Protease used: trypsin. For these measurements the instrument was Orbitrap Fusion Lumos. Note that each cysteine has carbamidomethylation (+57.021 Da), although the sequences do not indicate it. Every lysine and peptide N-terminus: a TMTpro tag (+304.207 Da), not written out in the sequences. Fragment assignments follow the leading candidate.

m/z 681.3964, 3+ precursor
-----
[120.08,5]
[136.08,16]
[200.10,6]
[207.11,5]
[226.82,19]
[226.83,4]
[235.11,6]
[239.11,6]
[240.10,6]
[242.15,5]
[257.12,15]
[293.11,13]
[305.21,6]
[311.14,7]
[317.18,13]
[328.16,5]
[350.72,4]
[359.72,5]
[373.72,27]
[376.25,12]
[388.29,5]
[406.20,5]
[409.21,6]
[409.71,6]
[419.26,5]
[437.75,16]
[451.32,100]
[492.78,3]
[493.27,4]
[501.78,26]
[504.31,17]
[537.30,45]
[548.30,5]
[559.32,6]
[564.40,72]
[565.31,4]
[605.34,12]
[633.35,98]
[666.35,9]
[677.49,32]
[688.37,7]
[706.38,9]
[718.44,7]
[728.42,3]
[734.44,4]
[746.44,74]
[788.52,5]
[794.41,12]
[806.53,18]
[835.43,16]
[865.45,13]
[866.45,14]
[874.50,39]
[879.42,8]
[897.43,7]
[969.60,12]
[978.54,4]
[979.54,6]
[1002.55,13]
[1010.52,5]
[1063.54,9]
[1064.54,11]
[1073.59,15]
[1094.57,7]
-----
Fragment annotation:
451.32: y1 +K
564.40: y2 +I
677.49: y3 +L
806.53: y4 +E
969.60: y5 +Y
376.25: b1 +A
504.31: b2 +Q
633.35: b3 +E
746.44: b4 +I
874.50: b5 +Q
1002.55: b6 +Q
1073.59: b7 +A
788.52: y4-H2O
728.42: b4-H2O
718.44: a4
200.10: int. QA
207.11: int. AY-CO
235.11: int. AY
242.15: int. IQ
257.12: int. QQ
293.11: int. YE
328.16: int. QQA
406.20: int. YEL
136.08: imm(Y)
305.21: whole tag
Likeliest peptide: AQEIQQAYELIK
Certainty: 0.99
PTMs: only the fixed ones
Chemical formula: C80[13C]14H154N18[15N]4O27
Calculated monoisotopic mass: 2041.1705 Da
Share of listed intensity explained: 61%
Backbone bonds with an ion: 11 of 11
Order taken from the database: none